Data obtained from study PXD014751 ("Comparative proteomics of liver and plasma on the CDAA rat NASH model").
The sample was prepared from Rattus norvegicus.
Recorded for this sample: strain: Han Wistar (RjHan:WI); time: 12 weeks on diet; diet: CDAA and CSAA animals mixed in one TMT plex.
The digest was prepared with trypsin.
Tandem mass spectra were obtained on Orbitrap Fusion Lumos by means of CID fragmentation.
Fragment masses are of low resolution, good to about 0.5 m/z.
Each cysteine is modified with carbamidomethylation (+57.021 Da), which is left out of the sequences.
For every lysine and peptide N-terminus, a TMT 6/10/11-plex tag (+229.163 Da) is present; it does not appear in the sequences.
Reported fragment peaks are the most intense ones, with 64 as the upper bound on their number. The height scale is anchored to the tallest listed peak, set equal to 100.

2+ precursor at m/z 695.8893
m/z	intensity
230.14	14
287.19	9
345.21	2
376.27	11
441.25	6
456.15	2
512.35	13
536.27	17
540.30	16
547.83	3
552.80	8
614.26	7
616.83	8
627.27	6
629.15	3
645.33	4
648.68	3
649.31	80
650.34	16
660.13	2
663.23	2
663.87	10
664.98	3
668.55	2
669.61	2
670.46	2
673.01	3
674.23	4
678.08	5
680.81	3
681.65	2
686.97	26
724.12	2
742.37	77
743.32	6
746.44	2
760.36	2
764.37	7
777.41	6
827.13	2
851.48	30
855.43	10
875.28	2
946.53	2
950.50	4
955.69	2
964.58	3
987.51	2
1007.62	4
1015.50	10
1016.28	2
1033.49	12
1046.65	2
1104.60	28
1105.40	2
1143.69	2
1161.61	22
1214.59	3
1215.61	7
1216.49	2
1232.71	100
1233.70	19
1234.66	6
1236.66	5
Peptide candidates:
* GPGVSDICK: 99%
PTMs: only the fixed ones
Molecular formula: C54[13C]8H105N13[15N]2O18S
Calculated mass: 1389.7692 Da
Mass error: -3.7 ppm
Intensity explained: 58%
Cleavages seen: 8 of 8
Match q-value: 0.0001
Measured neutral mass: 1389.764 Da
Specificity: one end was not made by the enzyme
Ion assignments: 649.31 is y3; 742.37 is b6; 851.48 is y5; 1104.60 is y8; 686.97 is precursor-H2O^2+; 536.27 is y2; 540.30 is b4; 650.34 is y3 isotope; 512.35 is a4; 376.27 is y1; 1015.50 is b8; 855.43 is b7; 287.19 is b1; 552.80 is y8^2+; 764.37 is y4; 441.25 is b3; 743.32 is b6 isotope; 627.27 is b5; 1007.62 is y7; 950.50 is y6; 1105.40 is y8 isotope; 746.44 is y4-H2O; 987.51 is a8